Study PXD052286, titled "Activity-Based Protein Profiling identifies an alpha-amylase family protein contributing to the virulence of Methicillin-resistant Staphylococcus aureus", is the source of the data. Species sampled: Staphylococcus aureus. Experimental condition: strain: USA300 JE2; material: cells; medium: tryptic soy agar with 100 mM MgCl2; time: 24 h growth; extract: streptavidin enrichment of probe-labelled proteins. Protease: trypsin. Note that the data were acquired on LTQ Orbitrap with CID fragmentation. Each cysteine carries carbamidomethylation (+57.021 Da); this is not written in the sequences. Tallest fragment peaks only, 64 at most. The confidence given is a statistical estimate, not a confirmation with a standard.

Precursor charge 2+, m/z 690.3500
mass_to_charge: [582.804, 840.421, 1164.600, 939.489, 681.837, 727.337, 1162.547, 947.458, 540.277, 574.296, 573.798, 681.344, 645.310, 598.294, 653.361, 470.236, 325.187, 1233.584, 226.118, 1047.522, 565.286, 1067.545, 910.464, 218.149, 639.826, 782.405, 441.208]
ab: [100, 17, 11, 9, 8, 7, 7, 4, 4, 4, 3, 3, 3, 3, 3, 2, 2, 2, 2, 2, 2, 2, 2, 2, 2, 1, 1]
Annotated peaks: 218.149: y2 +AK | 470.236: y4 +HD | 598.294: y5 +Q | 727.337: y6 +E | 840.421: y7 +I | 939.489: y8 +V | 1067.545: y9 +Q | 1164.600: y10 +P | 582.804: y10²⁺ | 639.826: y11²⁺ +N | 441.208: b4 | 540.277: b5 +V | 653.361: b6 +I | 782.405: b7 +E | 910.464: b8 +Q | 1047.522: b9 +H | 1162.547: b10 +D | 1233.584: b11 +A | 573.798: y10-H2O²⁺ | 574.296: y10-NH3²⁺ | 681.344: prec-H2O²⁺ | 681.837: prec-NH3²⁺ | 226.118: internal-PQ | 325.187: internal-PQV
Suggested sequence: TNPQVIEQHDAK (near certain, 99%)
Molecular formula: C58H94N18O21; Precursor error: +1.0 ppm; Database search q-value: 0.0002; Source protein: Probable malate:quinone oxidoreductase 2 (mqo2, P65424); Taxon: Staphylococcus aureus; Observed mass: 1378.685 Da